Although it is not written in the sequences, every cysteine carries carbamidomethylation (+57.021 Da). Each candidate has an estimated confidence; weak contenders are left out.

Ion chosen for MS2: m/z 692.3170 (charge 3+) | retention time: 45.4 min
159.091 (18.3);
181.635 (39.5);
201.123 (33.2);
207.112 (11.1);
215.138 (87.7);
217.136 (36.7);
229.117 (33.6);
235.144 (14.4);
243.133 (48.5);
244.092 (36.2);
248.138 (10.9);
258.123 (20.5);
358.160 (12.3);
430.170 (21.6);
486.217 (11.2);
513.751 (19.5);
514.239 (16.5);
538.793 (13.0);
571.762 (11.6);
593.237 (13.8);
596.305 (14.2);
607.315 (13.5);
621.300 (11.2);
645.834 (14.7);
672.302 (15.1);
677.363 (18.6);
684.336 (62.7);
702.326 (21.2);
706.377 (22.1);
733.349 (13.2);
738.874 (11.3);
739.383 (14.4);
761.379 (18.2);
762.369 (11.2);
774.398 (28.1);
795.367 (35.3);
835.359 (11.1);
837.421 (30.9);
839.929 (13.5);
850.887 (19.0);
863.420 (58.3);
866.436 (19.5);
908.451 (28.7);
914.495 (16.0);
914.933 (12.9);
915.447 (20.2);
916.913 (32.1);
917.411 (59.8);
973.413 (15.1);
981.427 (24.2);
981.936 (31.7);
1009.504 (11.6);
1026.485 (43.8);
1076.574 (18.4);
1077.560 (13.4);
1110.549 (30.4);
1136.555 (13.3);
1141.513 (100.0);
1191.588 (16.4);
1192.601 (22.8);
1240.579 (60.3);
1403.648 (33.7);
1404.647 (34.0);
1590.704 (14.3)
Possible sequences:
1. LEDQWYVDYGEESWKK 99%
Calculated mass: 2073.9320 Da
Cleavages seen: 10 of 15
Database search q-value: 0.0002
Protein match: Leucine--tRNA ligase, cytoplasmic (CDC60, P26637)
Residues: 542-557
Cleavage: one end was not made by the enzyme
Residues the ladder does not order: G10-E11, E12-K16
Assignments: 159.09 immonium W, 215.14 a2, 243.13 b2, 244.09 internal DQ, 358.16 b3, 430.17 internal DQW, 486.22 b4, 513.75 y8^2+, 593.24 internal DQWY, 672.30 b5, 677.36 y5, 702.33 y11^2+, 795.37 y12^2+, 835.36 b6, 850.89 y13-NH3^2+, 863.42 y7, 916.91 y14^2+, 917.41 b7-NH3, 981.43 y15^2+, 981.94 y15^2+ isotope, 1026.49 y8, 1141.51 y9, 1240.58 y10, 1403.65 y11, 1404.65 y11 isotope

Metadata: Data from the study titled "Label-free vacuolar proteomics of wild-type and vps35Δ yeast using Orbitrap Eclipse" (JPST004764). Organism of origin: Saccharomyces cerevisiae. Experimental condition: strain: BY4741; material: isolated vacuoles; genotype: vps35 deletion; time: stationary phase. Proteolytic enzyme: trypsin. Peptides were fragmented with HCD and the spectra were recorded on Orbitrap Eclipse.